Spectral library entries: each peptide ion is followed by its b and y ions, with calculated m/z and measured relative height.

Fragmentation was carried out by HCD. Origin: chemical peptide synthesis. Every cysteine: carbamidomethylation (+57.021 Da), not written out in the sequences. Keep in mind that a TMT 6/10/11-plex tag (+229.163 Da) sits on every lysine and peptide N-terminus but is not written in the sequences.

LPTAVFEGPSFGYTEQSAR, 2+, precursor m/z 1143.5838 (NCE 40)
Ion at 175.119, int. 230 y1;
Ion at 246.156, int. 50 y2;
Ion at 333.188, int. 60 y3;
Ion at 343.254, int. 999 b1;
Ion at 440.307, int. 50 b2;
Ion at 461.247, int. 270 y4;
Ion at 541.355, int. 180 b3;
Ion at 573.265, int. 10 y10++;
Ion at 590.289, int. 60 y5;
Ion at 612.392, int. 340 b4;
Ion at 691.337, int. 60 y6;
Ion at 711.460, int. 220 b5;
Ion at 854.400, int. 40 y7;
Ion at 858.529, int. 90 b6;
Ion at 911.422, int. 140 y8;
Ion at 987.571, int. 120 b7;
Ion at 1044.593, int. 70 b8;
Ion at 1058.490, int. 80 y9;
Ion at 1145.522, int. 50 y10;
Ion at 1242.575, int. 200 y11;
Ion at 1299.596, int. 589 y12;
Ion at 1428.639, int. 180 y13;
Ion at 1575.707, int. 210 y14;
Ion at 1674.776, int. 90 y15;
Ion at 1745.813, int. 60 y16;
Ion at 1846.861, int. 30 y17;
Ion at 1943.913, int. 240 y18

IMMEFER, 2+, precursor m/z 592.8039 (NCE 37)
Ion at 175.119, int. 999 y1;
Ion at 304.162, int. 40 y2;
Ion at 343.254, int. 340 b1;
Ion at 451.230, int. 320 y3;
Ion at 474.295, int. 380 b2;
Ion at 580.273, int. 70 y4;
Ion at 605.335, int. 380 b3;
Ion at 711.313, int. 120 y5;
Ion at 734.378, int. 809 b4;
Ion at 842.354, int. 370 y6;
Ion at 881.446, int. 260 b5;
Ion at 1010.489, int. 230 b6

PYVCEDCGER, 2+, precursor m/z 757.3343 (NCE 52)
Ion at 175.119, int. 999 y1;
Ion at 304.162, int. 90 y2;
Ion at 327.223, int. 70 b1;
Ion at 361.183, int. 130 y3;
Ion at 490.286, int. 619 b2;
Ion at 521.214, int. 490 y4;
Ion at 589.355, int. 190 b3;
Ion at 636.241, int. 40 y5;
Ion at 749.385, int. 50 b4;
Ion at 765.283, int. 10 y6;
Ion at 878.428, int. 10 b5;
Ion at 925.314, int. 10 y7;
Ion at 993.455, int. 20 b6